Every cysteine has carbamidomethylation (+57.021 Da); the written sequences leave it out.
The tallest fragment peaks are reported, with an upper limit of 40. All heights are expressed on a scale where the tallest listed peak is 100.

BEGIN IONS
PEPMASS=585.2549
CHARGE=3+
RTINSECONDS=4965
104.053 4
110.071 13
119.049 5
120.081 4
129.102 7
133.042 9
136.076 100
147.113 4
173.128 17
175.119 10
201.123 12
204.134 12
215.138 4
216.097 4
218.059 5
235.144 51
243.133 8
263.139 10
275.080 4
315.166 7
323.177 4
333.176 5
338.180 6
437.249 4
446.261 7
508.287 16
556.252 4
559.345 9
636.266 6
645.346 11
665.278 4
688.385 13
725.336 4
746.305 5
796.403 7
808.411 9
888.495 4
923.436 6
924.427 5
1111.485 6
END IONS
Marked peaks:
m/z 104.053: immonium M
m/z 110.071: immonium H
m/z 133.042: immonium C(cam)
m/z 136.076: immonium Y
m/z 175.119: y1
m/z 218.059: int(GC)
m/z 235.144: a2
m/z 263.139: b2
m/z 275.080: int(GCG)
m/z 323.177: y5²⁺
m/z 508.287: y4
m/z 556.252: y9²⁺
m/z 636.266: y10²⁺
m/z 645.346: y5
m/z 746.305: y12²⁺
m/z 808.411: y6
m/z 923.436: y7
Candidate sequences:
1. YVYGCGMDYHGYLR (confidence 99%)
Mods: only the fixed ones; Calculated mass: 1752.7388 Da; Error: +2.3 ppm; Intensity explained: 63%; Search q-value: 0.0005; Neutral mass: 1752.743 Da; Order taken from the database: Y1-V2, Y3-G4, G6-M7, G11-L13

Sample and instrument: Digestion: trypsin. Measured on Q Exactive (HCD).